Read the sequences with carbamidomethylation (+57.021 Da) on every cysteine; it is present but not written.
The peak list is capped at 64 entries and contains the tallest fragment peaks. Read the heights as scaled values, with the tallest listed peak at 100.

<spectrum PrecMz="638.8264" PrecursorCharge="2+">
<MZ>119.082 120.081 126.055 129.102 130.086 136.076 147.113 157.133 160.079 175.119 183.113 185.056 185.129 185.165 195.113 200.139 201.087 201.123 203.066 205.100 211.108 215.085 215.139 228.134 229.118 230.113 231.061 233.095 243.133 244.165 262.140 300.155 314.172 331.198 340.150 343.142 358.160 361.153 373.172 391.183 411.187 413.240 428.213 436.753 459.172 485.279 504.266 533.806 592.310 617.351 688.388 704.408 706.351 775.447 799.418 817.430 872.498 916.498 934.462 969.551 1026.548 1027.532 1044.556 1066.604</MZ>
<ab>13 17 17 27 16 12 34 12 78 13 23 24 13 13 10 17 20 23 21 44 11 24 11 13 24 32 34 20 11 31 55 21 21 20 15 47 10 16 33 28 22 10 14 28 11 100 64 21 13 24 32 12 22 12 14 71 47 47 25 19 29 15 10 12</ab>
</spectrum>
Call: MTQVEAILEDK
Est. probability: 99%
Not ruled out: none
Elemental formula: C54H93N13O20S; Explained intensity: 46%; Cleavages seen: 9 of 10; Neutral mass: 1275.638 Da; Order taken from the database: M1-T2
Peak assignments: {"y1-H2O": 129.10, "y1-NH3": 130.09, "y1": 147.11, "a2": 205.10, "b2-H2O": 215.09, "b2": 233.10, "y2": 262.14, "VEA internal": 300.16, "EAI internal": 314.17, "LED-H2O internal": 340.15, "b3-H2O": 343.14, "LED internal": 358.16, "b3": 361.15, "y3-H2O": 373.17, "y3": 391.18, "VEAI internal": 413.24, "QVEA internal": 428.21, "y4": 504.27, "y5": 617.35, "y6": 688.39, "y7-H2O": 799.42, "y7": 817.43, "y8": 916.50, "y9-H2O": 1026.55, "y9-NH3": 1027.53, "y9": 1044.56}

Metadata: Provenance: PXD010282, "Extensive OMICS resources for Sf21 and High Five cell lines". Organisms in this study: Spodoptera frugiperda and Trichoplusia ni. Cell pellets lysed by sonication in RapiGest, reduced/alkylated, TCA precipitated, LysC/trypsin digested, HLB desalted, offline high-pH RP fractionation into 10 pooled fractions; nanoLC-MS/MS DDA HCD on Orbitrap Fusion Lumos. Recorded for this sample: strain: Sf21; material: cells; extract: tryptic peptides, high pH reversed-phase prefractionated; method: MaxQuant Andromeda peak list, HCD FTMS. The digest was prepared with trypsin. Charge deconvolution was applied to those fragments whose charge was readable.